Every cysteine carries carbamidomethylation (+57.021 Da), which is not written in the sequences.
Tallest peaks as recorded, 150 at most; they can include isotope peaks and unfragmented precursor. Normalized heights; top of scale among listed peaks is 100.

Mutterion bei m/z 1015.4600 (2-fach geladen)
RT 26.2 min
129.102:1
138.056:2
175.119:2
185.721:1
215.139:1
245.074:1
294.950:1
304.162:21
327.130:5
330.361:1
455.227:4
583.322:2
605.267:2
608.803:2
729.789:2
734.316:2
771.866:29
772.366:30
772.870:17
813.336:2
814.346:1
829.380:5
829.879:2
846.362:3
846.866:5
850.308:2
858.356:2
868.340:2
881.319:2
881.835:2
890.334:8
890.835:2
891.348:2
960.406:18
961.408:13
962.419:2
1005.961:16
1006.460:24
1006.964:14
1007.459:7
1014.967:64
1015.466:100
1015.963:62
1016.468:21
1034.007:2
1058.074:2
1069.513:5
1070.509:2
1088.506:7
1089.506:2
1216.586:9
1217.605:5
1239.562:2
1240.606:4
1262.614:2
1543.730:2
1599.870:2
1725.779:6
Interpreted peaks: 175.119 is y1 +R, 304.162 is y2 +E, 605.267 is y4 +WD, 734.316 is y5 +E, 960.406 is y7 +PE, 1088.506 is y8 +K, 1216.586 is y9 +K, 608.803 is y9^2, 771.866 is y12^2 +PND, 829.380 is y13^2 +D, 813.336 is b7, 1069.513 is b9 +KK, 1725.779 is b14, 215.139 is a2, 1005.961 is precursor-18^2, 1006.460 is precursor-17^2, 1014.967 is precursor^2, 327.130 is int DPN, 455.227 is int PNDK, 583.322 is int PNDKK, 772.366 is y12^2 iso1, 772.870 is y12^2 iso2, 814.346 is b7 iso1, 829.879 is y13^2 iso1, 961.408 is y7 iso1, 962.419 is y7 iso2, 1006.964 is precursor-17^2 iso1, 1007.459 is precursor-17^2 iso2, 1015.466 is precursor^2 iso1, 1015.963 is precursor^2 iso2, 1016.468 is precursor^2 iso3, 1070.509 is b9 iso1, 1089.506 is y8 iso1
Candidate peptides:
1) EIEDPNDKKPEEWDER as its M+1 isotope (90%)
Chemical formula: C86H129N23O34; Bonds covered: 9 of 15; From protein: Calmegin (CLGN, O14967); Location: 266-281; Order not fixed by the main ion series: E1-E3, P5-D7, P10-E11, W13-D14

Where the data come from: Organism(s): Homo sapiens. Proteins were proteolysed with trypsin. Fragmented by HCD.